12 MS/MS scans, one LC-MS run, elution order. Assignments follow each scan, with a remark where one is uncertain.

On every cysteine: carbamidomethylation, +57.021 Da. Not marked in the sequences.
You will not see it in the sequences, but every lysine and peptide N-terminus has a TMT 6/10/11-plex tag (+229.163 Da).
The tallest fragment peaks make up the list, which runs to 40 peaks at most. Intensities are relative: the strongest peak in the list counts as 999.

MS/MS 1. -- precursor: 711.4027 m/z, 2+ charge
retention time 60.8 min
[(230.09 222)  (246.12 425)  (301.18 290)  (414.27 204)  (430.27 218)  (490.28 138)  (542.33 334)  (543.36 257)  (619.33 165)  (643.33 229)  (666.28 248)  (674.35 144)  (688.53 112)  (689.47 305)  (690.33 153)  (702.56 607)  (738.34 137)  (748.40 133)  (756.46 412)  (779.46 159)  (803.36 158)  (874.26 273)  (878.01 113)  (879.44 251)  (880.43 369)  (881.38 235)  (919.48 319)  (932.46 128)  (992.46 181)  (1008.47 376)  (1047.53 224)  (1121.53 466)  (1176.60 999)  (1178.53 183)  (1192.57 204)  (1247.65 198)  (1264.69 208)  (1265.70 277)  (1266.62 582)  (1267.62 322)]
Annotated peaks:
430.27,b2
490.28,y2
619.33,y3
674.35,b4
702.56,precursor-H2O²⁺
748.40,y4
803.36,b5
879.44,y5
932.46,b6
992.46,y6
Possible peptides:
1. SLIMEENK: 0.90
Monoisotopic mass: 1420.8001 Da; Mass error: -6.5 ppm; Share of listed intensity explained: 19%; Protein: Multimerin-2 (MMRN2, Q9H8L6); Position in protein: 454-461

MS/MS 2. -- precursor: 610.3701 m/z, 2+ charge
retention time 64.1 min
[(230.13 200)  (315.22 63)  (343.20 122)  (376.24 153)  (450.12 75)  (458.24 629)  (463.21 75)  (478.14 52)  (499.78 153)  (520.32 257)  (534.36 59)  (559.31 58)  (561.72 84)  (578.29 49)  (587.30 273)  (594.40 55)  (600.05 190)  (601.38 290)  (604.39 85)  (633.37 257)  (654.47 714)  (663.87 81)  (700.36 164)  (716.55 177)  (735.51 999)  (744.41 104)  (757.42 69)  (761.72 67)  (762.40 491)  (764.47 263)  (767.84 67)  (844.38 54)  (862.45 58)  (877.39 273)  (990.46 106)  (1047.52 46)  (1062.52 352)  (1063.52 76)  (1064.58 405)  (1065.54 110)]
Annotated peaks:
315.22,a1
343.20,b1
376.24,y1
458.24,b2
463.21,y2
520.32,y3
559.31,a3
587.30,b3
601.38,precursor-H2O²⁺
633.37,y4
700.36,b4
744.41,y5-H2O
757.42,b5
762.40,y5
844.38,b6
877.39,y6
Possible peptides:
1. LDELGSK: 0.99
Monoisotopic mass: 1218.7225 Da; Mass error: +2.5 ppm; Share of listed intensity explained: 42%; Protein: Claudin-11 (CLDN11, O75508); Position in protein: 44-50

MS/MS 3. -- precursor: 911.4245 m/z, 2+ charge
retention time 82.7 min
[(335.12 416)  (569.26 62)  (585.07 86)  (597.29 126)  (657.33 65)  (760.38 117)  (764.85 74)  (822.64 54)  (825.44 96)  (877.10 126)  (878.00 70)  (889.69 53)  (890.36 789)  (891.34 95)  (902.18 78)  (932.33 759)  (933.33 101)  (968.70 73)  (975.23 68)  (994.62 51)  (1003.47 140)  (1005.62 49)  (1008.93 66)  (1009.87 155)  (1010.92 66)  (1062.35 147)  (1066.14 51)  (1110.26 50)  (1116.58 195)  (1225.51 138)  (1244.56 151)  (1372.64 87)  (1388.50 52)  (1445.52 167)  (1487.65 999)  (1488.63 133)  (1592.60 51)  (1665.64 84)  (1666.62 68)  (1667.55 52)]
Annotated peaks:
335.12,y2
569.26,a3
597.29,b3
760.38,b4
890.36,y7
891.34,y7 13C
932.33,b6
933.33,b6 13C
1003.47,b7
1062.35,y9
1116.58,b8
1225.51,y10
1244.56,b9
1372.64,b10
1388.50,y11
1445.52,y12
1487.65,b11
1488.63,b11 13C
Possible peptides:
1. FGYYGDALQQDCR: 0.99
Monoisotopic mass: 1820.8355 Da; Mass error: -0.6 ppm; Share of listed intensity explained: 75%; Protein: Laminin subunit beta-1 (LAMB1, P07942); Position in protein: 1014-1026

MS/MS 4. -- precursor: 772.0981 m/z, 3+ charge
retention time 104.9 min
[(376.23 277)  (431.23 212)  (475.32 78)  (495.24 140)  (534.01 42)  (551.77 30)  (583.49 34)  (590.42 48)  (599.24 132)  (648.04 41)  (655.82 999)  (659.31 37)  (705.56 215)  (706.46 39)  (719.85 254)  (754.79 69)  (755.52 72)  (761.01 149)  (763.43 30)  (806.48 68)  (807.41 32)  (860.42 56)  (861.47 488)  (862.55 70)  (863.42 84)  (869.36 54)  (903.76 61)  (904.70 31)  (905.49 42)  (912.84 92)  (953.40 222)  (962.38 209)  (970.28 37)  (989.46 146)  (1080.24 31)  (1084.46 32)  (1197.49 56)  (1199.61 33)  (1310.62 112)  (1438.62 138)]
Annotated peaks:
376.23,y1
534.01,b7²⁺
583.49,b8²⁺
590.42,y3
648.04,b9²⁺
705.56,y4 or b10²⁺
754.79,b11²⁺
806.48,y5
807.41,y5 13C
863.42,b13²⁺
905.49,y6
970.28,b15²⁺
Possible peptides:
1. LRPGEHFVEDVTDTLK: 0.99
Monoisotopic mass: 2313.2734 Da; Mass error: -0.4 ppm; Share of listed intensity explained: 20%; Protein: Arf-GAP with Rho-GAP domain, ANK repeat and PH domain-containing protein 3 (ARAP3, Q8WWN8); Position in protein: 966-981

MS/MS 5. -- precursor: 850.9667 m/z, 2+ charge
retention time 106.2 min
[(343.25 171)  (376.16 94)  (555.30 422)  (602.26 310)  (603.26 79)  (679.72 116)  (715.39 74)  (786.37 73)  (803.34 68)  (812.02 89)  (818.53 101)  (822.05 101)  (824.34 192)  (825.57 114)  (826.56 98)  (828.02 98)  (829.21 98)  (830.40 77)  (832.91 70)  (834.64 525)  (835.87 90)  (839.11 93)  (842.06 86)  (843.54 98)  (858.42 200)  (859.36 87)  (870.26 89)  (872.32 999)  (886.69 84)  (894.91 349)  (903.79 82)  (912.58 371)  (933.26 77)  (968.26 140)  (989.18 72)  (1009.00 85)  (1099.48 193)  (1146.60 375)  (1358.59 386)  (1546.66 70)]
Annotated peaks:
343.25,b1
376.16,y1
555.30,b3
602.26,y3
603.26,y3 13C
679.72,y10²⁺
715.39,y4
842.06,precursor-H2O²⁺
843.54,y5
858.42,b6
859.36,b6 13C
968.26,b7-H2O
1099.48,b8
1146.60,y8
1358.59,y10
Possible peptides:
1. LPDGMDQLPEK: 0.99
Monoisotopic mass: 1699.9221 Da; Mass error: -1.9 ppm; Share of listed intensity explained: 40%; Protein: MORC family CW-type zinc finger protein 3 (MORC3, Q14149); Position in protein: 422-432

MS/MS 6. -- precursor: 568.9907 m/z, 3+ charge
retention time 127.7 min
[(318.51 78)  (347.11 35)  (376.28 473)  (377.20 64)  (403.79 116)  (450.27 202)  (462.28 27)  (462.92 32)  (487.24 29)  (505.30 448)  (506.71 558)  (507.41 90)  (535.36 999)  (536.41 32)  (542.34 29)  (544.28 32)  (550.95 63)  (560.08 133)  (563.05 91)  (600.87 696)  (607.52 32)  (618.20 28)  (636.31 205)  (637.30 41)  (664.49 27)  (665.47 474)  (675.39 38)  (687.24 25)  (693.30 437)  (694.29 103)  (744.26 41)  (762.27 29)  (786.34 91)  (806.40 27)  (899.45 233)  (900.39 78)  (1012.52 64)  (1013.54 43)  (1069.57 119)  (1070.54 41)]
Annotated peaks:
347.11,b4²⁺
376.28,y1
377.20,y1 13C
403.79,b5²⁺
450.27,y5²⁺
505.30,y2-H2O
506.71,y6²⁺
535.36,y7²⁺
563.05,precursor-H2O³⁺
636.31,b3
637.30,b3 13C
665.47,b9²⁺
675.39,b4-H2O
693.30,b4
694.29,b4 13C
806.40,b5
899.45,y5
900.39,y5 13C
1012.52,y6
1013.54,y6 13C
1069.57,y7
1070.54,y7 13C
Possible peptides:
1. YRSGIRGYM(+15.99)K: 0.80

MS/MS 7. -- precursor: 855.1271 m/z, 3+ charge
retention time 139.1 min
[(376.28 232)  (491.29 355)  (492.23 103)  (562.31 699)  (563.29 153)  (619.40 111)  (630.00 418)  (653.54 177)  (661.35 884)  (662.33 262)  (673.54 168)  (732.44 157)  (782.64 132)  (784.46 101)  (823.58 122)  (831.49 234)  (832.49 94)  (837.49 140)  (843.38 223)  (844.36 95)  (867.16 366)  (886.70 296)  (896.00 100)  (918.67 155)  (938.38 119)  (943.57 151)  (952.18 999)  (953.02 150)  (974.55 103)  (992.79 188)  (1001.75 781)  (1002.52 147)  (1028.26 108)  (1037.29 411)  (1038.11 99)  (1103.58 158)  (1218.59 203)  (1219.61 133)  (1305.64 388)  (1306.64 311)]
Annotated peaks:
376.28,y1
491.29,y2
492.23,y2 13C
562.31,y3
563.29,y3 13C
619.40,b3
630.00,y10²⁺
653.54,b10²⁺
661.35,y4
662.33,y4 13C
673.54,y11²⁺
732.44,b4
823.58,b13²⁺
831.49,y6
832.49,y6 13C
867.16,b14²⁺
952.18,b16²⁺
974.55,b7
1001.75,b17²⁺
1028.26,b18-H2O²⁺
1037.29,b18²⁺
1103.58,b8
1218.59,b9
1219.61,b9 13C
1305.64,b10
1306.64,b10 13C
Possible peptides:
1. YLLLGNAEDSPDQSGIVADK: 0.99
Monoisotopic mass: 2562.3583 Da; Mass error: +0.5 ppm; Share of listed intensity explained: 80%; Protein: Netrin-1 (NTN1, O95631); Position in protein: 555-574

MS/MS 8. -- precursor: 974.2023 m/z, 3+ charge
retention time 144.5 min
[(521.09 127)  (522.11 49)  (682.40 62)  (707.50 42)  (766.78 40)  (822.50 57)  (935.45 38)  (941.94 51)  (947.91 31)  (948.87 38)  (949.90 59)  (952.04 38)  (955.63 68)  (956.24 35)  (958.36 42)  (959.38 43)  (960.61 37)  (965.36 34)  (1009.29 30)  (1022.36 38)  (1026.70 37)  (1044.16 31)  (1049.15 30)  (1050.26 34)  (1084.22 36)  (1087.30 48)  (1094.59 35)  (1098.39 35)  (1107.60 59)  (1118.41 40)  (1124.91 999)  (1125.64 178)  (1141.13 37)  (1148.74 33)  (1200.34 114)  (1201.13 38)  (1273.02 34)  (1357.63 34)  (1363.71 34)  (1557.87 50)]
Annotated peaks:
682.40,b10²⁺
707.50,y4
822.50,y5
1026.70,b7
1050.26,b17²⁺
1107.60,b18²⁺
1148.74,y8
1363.71,b10
1557.87,y12
Possible peptides:
1. RLEGELVAHEPAIQNVLDMAEK: 0.90
Monoisotopic mass: 2919.5894 Da; Mass error: -1.5 ppm; Share of listed intensity explained: 14%; Protein: Spectrin alpha chain, erythrocytic 1 (SPTA1, P02549); Position in protein: 1757-1778

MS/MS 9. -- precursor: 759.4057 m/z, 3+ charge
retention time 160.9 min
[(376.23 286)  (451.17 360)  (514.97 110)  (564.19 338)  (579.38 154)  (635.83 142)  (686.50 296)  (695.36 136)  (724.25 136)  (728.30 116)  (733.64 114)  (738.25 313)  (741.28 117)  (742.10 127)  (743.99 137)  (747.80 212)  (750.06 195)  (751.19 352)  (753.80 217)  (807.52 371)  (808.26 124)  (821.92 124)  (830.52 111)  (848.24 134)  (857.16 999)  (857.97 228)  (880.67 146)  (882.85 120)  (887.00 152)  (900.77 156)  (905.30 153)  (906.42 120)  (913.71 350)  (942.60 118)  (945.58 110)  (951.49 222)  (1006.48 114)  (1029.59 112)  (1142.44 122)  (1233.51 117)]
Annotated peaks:
451.17,y3
564.19,y4
579.38,b9²⁺
635.83,b10²⁺
686.50,b11²⁺
807.52,b13²⁺
857.16,b14²⁺
882.85,y15²⁺
905.30,y7
913.71,b15²⁺
1006.48,y8
Possible peptides:
1. VSPTLTAEELTNQVLEM(+15.99)R: 0.90
Monoisotopic mass: 2275.1933 Da; Mass error: +0.9 ppm; Share of listed intensity explained: 42%; Protein: Arf-GAP with Rho-GAP domain, ANK repeat and PH domain-containing protein 3 (ARAP3, Q8WWN8); Position in protein: 1138-1155

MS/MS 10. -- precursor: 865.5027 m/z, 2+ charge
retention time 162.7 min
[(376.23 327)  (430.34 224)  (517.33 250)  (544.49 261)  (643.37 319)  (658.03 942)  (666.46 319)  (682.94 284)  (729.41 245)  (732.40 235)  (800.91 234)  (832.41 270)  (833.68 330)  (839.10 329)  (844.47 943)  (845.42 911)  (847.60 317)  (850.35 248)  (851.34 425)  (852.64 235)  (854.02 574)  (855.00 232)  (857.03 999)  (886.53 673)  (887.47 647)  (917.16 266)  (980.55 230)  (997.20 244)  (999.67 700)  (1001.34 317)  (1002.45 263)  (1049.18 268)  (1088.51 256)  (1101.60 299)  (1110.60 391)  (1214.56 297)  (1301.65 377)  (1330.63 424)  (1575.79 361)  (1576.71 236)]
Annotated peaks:
430.34,b2
517.33,b3
643.37,y5
729.41,b5
844.47,b6
886.53,y7
1001.34,y8
Possible peptides:
1. SLSLVDNEIELLR: 0.90
Monoisotopic mass: 1728.9825 Da; Mass error: +4.8 ppm; Share of listed intensity explained: 19%; Protein: Transforming growth factor beta activator LRRC32 (LRRC32, Q14392); Position in protein: 447-459

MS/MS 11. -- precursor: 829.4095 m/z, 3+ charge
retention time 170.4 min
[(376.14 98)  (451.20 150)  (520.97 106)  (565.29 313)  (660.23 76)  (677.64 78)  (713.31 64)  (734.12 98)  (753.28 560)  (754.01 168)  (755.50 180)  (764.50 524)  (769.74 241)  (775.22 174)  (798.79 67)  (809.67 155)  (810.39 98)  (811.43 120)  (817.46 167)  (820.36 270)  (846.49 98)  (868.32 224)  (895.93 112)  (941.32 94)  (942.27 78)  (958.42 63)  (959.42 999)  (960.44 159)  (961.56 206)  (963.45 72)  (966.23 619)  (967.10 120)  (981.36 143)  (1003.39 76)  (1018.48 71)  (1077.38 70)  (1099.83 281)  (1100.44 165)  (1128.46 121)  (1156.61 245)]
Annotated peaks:
451.20,y3
565.29,y4
753.28,y6
755.50,y13-H2O²⁺
764.50,y13²⁺
810.39,b13²⁺
846.49,b6
868.32,y7
895.93,b15²⁺
941.32,b7-H2O
959.42,b7
960.44,b7 13C
961.56,b16²⁺
963.45,y8-H2O
981.36,y8
1018.48,b17²⁺
1099.83,b18²⁺
1128.46,y9
1156.61,b19²⁺
Possible peptides:
1. ELGDDSLPSSQFLDGMNYLR: 0.90
Monoisotopic mass: 2485.1998 Da; Mass error: +2.8 ppm; Share of listed intensity explained: 60%; Protein: Ankyrin-2 (ANK2, Q01484); Position in protein: 869-888

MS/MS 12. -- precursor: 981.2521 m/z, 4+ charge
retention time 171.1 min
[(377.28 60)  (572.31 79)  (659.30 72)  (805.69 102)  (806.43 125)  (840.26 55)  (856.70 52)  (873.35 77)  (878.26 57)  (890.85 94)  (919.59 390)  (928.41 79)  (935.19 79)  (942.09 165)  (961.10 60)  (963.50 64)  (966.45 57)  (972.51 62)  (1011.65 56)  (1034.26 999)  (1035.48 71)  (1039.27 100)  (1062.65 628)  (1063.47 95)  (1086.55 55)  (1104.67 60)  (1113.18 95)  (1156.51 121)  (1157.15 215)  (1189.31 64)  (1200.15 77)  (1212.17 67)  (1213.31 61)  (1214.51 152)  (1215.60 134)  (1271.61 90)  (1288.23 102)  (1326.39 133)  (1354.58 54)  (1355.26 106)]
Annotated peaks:
377.28,b1
659.30,y5
873.35,b6
919.59,b17-H2O²⁺
928.41,b17²⁺
942.09,y17²⁺
972.51,b7
1011.65,b19-H2O²⁺
1034.26,y19²⁺
1062.65,y20²⁺
1086.55,b8
1113.18,y21²⁺
1156.51,y22²⁺
1214.51,b10
1215.60,y10
1271.61,b11
1326.39,y25²⁺
Possible peptides:
1. FPGDQVVNGAGPELSTGPSPGSPTLDIDQSIEQLNR: 0.90
Monoisotopic mass: 3920.9595 Da; Mass error: +5.0 ppm; Share of listed intensity explained: 64%; Protein: Tensin-3 (TNS3, Q68CZ2); Position in protein: 669-704

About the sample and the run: The sample material stems from Homo sapiens. The digest was prepared with trypsin. Mass spectrometer: Orbitrap Fusion. Fragmentation method: CID. Fragment masses are of low resolution, good to about 0.5 m/z.